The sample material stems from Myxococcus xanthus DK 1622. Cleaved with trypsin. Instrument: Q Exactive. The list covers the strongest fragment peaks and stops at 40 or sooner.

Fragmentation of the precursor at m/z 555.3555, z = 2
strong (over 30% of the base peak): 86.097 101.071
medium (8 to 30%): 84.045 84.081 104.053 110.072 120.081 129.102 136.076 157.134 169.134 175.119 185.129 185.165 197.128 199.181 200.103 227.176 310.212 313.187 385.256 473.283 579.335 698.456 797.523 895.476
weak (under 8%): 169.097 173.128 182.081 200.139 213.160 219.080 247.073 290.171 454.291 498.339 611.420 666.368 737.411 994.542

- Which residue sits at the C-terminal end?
  It is arginine (R).

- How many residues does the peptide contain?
  Number of residues: 10.

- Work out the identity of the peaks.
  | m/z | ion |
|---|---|
| 175.119 | y1 +R |
| 385.256 | y3 +PL |
| 498.339 | y4 +I |
| 611.420 | y5 +L |
| 698.456 | y6 +S |
| 797.523 | y7 +V |
| 185.129 | b2 +IA |
| 313.187 | b3 +Q |
| 454.291 | y8-18(2+) |
| 157.134 | a2 |
| 199.181 | int(LI-28) |
| 200.103 | int(AQ) |
| 227.176 | int(LI) |
| 84.045 | imm Q-17 |
| 86.097 | imm L/I |
| 101.071 | imm Q |

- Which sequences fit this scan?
  IAQVSLIPLR 99%

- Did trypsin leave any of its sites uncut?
  None present.

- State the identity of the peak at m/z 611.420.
  That's y5 at m/z 611.420, in other words the last 5 residues (LIPLR), charge 1+.